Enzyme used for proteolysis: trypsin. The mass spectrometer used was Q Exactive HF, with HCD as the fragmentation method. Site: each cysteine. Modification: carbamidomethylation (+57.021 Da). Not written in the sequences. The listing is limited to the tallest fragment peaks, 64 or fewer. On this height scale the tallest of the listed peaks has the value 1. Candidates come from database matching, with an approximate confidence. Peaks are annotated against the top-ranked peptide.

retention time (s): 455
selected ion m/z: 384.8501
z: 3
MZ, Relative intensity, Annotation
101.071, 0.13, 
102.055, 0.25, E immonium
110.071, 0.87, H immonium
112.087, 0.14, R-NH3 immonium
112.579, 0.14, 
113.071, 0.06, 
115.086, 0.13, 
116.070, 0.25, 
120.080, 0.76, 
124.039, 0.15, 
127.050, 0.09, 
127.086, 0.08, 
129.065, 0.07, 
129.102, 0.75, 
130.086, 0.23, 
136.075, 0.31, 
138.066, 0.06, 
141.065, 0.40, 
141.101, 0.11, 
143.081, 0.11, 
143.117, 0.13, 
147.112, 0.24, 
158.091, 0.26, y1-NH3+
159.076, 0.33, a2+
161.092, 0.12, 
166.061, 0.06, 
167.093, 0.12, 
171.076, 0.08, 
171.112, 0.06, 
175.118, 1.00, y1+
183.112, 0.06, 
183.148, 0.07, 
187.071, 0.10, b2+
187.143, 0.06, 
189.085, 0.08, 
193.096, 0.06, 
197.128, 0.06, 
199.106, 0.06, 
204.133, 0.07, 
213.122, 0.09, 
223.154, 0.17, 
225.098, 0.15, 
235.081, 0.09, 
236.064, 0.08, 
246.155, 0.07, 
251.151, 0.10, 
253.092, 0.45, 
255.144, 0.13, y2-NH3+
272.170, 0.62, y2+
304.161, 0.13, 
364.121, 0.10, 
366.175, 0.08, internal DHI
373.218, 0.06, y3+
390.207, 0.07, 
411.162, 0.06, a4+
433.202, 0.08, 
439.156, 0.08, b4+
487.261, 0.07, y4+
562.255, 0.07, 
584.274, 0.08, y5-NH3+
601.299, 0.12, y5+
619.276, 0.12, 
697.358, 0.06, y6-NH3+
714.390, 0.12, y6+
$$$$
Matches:
#1 GEDHINNTPR - 99%
Modified residues: none
Molecular formula: C46H73N17O18
Monoisotopic mass: 1151.5319 Da
Precursor error: -3.0 ppm
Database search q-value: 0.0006
Neutral mass: 1151.528 Da
Order not fixed by the main ion series: G1-E2, D3-H4